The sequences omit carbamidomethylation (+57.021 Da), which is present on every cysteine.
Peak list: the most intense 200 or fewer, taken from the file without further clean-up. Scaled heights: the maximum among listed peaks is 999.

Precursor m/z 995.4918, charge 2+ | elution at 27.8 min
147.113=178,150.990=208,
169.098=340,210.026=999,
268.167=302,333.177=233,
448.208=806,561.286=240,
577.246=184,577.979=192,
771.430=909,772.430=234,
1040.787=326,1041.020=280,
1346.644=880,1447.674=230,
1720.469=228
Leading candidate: APVAGFTPDAEYPLIN[Deamidated]GEK (confidence 0.99)
Theoretical neutral mass: 1988.9731 Da
Precursor error: -2.0 ppm
Cleavages seen: 9 of 18
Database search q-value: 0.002
Peak assignments:
* 147.113 = y1+
* 333.177 = y3+
* 448.208 = y4+
* 561.286 = y5+
* 771.430 = y7+
* 1346.644 = y12+
* 1447.674 = y13+
* 169.098 = b2+
* 268.167 = b3+
* 772.430 = y7+ isotope

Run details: Digestion enzyme: trypsin. Spectra from Q Exactive HF, fragmentation method HCD.